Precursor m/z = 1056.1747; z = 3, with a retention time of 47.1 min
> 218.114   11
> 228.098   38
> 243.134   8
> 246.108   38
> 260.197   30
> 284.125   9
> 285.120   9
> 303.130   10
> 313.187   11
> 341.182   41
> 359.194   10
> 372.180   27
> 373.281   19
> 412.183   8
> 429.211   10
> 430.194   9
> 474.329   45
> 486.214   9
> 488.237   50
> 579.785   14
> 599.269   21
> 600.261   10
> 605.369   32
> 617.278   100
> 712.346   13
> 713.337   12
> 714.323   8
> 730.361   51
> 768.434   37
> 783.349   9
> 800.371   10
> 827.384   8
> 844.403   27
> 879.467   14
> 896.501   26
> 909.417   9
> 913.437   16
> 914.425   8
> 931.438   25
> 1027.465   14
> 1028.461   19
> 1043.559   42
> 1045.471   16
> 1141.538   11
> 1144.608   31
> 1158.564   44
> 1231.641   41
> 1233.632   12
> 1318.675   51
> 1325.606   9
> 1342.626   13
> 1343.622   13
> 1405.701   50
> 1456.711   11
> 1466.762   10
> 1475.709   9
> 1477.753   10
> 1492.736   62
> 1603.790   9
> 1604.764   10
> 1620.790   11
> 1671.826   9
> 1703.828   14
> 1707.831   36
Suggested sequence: (+57.02)-TSIEELNSNIDSVSQSSSSTFQYMTLLK (medium)
Neutral mass: 3165.502 Da
Assignments: y2 = 260.197, y3 = 373.281, y4 = 474.329, y5 = 605.369, y6 = 768.434, y8 = 1043.559, y9 = 1144.608, y10 = 1231.641, y11 = 1318.675, y12 = 1405.701, y13 = 1492.736, y14 = 1620.790, y15 = 1707.831, b2 = 246.108, b3 = 359.194, b4 = 488.237, b5 = 617.278, b6 = 730.361, b7 = 844.403, b8 = 931.438, b9 = 1045.471, b10 = 1158.564, y7-NH3 = 879.467, y13-NH3 = 1475.709, b2-H2O = 228.098, b3-H2O = 341.182, b5-H2O = 599.269, b6-H2O = 712.346, b7-NH3 = 827.384, b9-H2O = 1027.465, b9-NH3 = 1028.461, b10-NH3 = 1141.538, a2 = 218.114, IE internal = 243.134, SQS-H2O internal = 285.120, SQS internal = 303.130, LNSN internal = 429.211, SNID internal = 430.194

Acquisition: Species: Sus scrofa domesticus. Recorded for this sample: material: decellularized heart extracellular matrix hydrogel. Enzymatic digestion was performed using trypsin. Fragmentation: HCD; instrument: Q Exactive HF.